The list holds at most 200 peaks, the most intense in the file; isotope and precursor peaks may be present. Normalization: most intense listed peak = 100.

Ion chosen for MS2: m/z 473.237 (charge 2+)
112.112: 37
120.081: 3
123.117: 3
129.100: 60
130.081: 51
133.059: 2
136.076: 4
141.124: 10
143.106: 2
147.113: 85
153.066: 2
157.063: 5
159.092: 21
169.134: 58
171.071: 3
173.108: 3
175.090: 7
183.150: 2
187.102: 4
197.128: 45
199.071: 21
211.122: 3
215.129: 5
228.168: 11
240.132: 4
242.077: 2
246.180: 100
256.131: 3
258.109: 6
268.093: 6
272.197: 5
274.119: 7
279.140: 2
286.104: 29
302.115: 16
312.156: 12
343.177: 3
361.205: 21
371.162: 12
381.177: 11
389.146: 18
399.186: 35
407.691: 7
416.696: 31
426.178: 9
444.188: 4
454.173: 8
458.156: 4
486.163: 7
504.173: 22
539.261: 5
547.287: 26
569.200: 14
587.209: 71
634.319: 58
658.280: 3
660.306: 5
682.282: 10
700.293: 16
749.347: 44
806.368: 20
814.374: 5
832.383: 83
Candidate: [Delta:H(2)C(2)]-LGDSWDVK 30%; else another sequence or form 70%
Labelled peaks: y1 +K 147.113, y2 +V 246.180, y3 +D 361.205, y4 +W 547.287, y5 +S 634.319, y6 +D 749.347, y7 +G 806.368, b2 +[Delta:H(2)C(2)]-LG 197.128, b3 +D 312.156, b4 +S 399.186, b6 +WD 700.293, b4-H2O 381.177, b6-H2O 682.282, a1 112.112, a2 169.134, internal SW 274.119, internal WD 302.115, internal DSW 389.146, internal DSWD 504.173, imm W 159.092

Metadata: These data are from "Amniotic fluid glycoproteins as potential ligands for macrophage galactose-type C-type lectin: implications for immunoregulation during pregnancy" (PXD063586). This one is from Homo sapiens. Sample conditions: material: amniotic fluid. Proteins were subjected to digestion with trypsin. Measured on Orbitrap Exploris 480.